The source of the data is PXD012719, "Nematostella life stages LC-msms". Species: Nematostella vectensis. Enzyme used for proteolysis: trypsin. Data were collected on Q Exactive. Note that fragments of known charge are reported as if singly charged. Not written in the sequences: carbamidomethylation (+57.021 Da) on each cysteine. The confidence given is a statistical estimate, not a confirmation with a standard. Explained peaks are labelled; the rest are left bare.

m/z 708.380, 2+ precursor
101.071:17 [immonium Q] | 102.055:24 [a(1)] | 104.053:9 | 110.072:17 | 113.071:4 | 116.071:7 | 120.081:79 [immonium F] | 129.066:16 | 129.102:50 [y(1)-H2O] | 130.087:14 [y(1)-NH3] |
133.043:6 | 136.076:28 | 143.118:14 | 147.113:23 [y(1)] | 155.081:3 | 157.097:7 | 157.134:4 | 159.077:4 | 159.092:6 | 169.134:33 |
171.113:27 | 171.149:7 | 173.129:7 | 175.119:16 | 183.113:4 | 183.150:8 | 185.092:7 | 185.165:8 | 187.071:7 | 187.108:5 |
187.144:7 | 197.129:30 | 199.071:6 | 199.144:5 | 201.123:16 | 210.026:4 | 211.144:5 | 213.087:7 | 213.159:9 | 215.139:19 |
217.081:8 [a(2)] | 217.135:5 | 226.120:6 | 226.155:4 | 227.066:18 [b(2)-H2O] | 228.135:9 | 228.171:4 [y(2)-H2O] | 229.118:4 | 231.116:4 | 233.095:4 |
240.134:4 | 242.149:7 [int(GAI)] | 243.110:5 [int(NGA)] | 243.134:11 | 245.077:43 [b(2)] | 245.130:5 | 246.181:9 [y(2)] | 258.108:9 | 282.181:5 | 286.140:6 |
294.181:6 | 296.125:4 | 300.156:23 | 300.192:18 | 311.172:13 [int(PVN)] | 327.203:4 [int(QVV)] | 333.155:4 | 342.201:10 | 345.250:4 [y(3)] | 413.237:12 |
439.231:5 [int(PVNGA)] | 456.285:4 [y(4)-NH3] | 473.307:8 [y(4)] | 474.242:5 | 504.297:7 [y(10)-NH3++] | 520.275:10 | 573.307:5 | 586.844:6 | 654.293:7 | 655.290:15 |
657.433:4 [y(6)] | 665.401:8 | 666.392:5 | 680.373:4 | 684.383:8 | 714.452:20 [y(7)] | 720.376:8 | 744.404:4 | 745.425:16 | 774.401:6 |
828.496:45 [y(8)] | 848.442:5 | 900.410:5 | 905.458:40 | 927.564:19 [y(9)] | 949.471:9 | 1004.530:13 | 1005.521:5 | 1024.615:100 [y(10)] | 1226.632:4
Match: EDFPVNGAIQVVK
Certainty: 0.99
PTMs: none
Chemical formula: C64H102N16O20
Share of listed intensity explained: 43%
Backbone bonds with an ion: 10 of 12
Order not fixed by the main ion series: E1-D2, A8-I9